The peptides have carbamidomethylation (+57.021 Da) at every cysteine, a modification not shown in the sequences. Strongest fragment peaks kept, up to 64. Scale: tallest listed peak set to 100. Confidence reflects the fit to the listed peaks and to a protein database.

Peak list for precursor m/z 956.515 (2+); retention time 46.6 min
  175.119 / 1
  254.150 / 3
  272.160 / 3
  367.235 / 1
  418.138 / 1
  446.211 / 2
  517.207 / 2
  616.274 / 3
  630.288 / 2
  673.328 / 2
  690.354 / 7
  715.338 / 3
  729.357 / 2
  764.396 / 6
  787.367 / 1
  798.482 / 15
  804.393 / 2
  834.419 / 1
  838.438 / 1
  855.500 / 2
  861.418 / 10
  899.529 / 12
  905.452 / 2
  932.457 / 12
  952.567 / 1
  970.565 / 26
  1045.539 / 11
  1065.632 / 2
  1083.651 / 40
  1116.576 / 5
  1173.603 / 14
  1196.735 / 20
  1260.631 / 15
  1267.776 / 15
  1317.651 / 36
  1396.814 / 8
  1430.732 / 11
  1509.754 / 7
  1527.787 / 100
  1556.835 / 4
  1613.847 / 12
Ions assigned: [(175.119, "y1+ +R"), (690.354, "y6+"), (804.393, "y7+ +N"), (861.418, "y8+ +G"), (932.457, "y9+ +A"), (1045.539, "y10+ +L"), (1116.576, "y11+ +A"), (1173.603, "y12+ +G"), (1260.631, "y13+ +S"), (1317.651, "y14+ +G"), (1430.732, "y15+ +L"), (1527.787, "y16+ +P"), (764.396, "y16++"), (272.160, "b3+ +VAT"), (673.328, "y6-NH3+"), (787.367, "y7-NH3+"), (254.150, "b3-H2O+"), (367.235, "b4-H2O+")]
Best hit: VATLPLGSGALAGNPFGVDR
Probability correct: 99%
Modified residues: none | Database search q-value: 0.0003 | Observed mass: 1911.015 Da

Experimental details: The sample is from Polytomella sp. SAG 198.80. Recorded for this sample: strain: SAG 198.80; material: cells; medium: HBP medium with butyrate (1 gC/L); time: exponential growth phase. Proteolysis: trypsin. The mass spectrometer was Q Exactive HF.